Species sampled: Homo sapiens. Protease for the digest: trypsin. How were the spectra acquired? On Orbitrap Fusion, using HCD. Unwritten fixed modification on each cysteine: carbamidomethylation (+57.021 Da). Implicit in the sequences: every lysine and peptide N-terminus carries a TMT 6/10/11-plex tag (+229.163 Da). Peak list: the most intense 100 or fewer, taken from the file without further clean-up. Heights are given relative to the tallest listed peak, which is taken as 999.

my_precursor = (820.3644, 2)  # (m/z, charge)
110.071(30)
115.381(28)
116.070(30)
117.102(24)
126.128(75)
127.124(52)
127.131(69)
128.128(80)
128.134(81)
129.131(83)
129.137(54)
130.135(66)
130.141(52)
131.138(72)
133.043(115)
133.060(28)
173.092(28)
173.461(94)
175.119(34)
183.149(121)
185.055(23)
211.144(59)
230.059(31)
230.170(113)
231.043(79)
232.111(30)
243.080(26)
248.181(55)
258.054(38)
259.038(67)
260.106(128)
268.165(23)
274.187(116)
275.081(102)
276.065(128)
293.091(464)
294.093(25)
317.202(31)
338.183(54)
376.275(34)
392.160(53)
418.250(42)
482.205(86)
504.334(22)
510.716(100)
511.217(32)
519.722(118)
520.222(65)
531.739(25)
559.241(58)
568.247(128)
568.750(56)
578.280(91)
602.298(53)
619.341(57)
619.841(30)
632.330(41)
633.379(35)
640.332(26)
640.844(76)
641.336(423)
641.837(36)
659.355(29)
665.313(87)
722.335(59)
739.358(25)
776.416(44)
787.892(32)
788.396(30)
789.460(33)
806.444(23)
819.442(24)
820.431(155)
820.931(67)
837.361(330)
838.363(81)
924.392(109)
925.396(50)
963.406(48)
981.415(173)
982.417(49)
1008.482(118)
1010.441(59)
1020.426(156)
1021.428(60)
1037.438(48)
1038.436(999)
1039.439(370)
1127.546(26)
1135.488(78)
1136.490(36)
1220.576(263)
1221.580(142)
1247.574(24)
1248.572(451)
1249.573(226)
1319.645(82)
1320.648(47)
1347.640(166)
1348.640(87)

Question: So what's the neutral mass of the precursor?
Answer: Taking the proton mass 1.00728 off the m/z and then multiplying by 2 gives 1638.714 Da.

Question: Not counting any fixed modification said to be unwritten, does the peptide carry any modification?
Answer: No, nothing to report.

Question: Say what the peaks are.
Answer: 133.060 y1 +N | 293.091 y2 +C | 392.160 y3 +V | 602.298 y5 +PL | 317.202 b1 +S | 418.250 b2 +T | 578.280 b3 +C | 665.313 b4 +S | 722.335 b5 +G | 837.361 b6 +D | 924.392 b7 +S | 981.415 b8 +G | 1038.436 b9 +G | 1135.488 b10 +P | 1248.572 b11 +L | 1347.640 b12 +V | 275.081 y2-H2O | 276.065 y2-NH3 | 963.406 b8-H2O | 1020.426 b9-H2O | 1010.441 a9 | 1220.576 a11 | 1319.645 a12 | 183.149 internal PL-CO | 211.144 internal PL | 232.111 internal VC-CO | 260.106 internal VC | 268.165 internal GPL | 133.043 Imm-C(cam) | 230.170 whole tag | 126.128 reporter ion | 127.124 reporter ion | 127.131 reporter ion | 128.128 reporter ion | 128.134 reporter ion | 129.131 reporter ion | 129.137 reporter ion | 130.135 reporter ion | 130.141 reporter ion | 131.138 reporter ion | 294.093 y2 isotope | 838.363 b6 isotope | 925.396 b7 isotope | 982.417 b8 isotope | 1021.428 b9-H2O isotope | 1039.439 b9 isotope | 1136.490 b10 isotope | 1221.580 a11 isotope | 1249.573 b11 isotope | 1320.648 a12 isotope | 1348.640 b12 isotope

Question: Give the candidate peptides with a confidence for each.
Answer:
#1 STCSGDSGGPLVCN | high

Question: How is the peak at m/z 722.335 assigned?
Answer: The signal at m/z 722.335 corresponds to b5, namely the first 5 residues (STCSG), charge 1+.

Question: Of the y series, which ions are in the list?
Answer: y1, y2, y3 and y5.

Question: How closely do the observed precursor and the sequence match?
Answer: By calculation the m/z is 820.3663, which means an error of -2.3 ppm.